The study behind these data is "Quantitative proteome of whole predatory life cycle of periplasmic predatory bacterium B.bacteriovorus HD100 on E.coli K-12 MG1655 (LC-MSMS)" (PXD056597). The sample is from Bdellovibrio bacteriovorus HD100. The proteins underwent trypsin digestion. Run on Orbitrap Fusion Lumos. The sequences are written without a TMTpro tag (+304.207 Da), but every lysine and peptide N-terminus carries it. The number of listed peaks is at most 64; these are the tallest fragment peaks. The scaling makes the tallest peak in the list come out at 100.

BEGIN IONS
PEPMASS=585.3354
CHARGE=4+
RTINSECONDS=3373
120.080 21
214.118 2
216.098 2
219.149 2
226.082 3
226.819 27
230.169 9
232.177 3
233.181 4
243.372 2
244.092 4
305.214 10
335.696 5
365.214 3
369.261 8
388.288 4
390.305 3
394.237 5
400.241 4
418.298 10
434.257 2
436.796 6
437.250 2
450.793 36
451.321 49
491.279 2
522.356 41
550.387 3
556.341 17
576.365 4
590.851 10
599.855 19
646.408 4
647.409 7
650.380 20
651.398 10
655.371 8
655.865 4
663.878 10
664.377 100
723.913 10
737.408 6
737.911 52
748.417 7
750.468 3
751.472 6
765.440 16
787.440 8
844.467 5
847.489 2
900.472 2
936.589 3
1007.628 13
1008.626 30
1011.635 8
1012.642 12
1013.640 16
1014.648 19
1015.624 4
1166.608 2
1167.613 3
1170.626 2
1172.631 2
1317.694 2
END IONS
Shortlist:
  KYPNSEFVNEAK (0.99)
Elemental formula: C88[13C]21H171N19[15N]6O30 | Mass error: -1.1 ppm | Intensity explained: 61% | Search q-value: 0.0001 | Protein: Competence protein ComL (comL, Q6MRG1) | Residues: 142-153 | Neutral mass: 2337.312 Da | Residues whose order the peaks leave open: P3-N4
Assignments: 120.080 [F immonium] | 214.118 [VN internal] | 216.098 [NE-CO internal] | 226.082 [NE-H2O internal] | 244.092 [NE internal] | 305.214 [intact tag] | 369.261 [b1(2+)] | 450.793 [b2(2+)] | 451.321 [y1] | 522.356 [y2] | 556.341 [b4(2+)] | 590.851 [b5-H2O(2+)] | 599.855 [b5(2+)] | 651.398 [y3] | 655.371 [b6-H2O(2+)] | 655.865 [b6-NH3(2+)] | 664.377 [b6(2+)] | 737.911 [b7(2+)] | 748.417 [y4-NH3] | 765.440 [y4] | 787.440 [b8(2+)] | 844.467 [b9(2+)] | 847.489 [y5-NH3] | 900.472 [b10-NH3(2+)]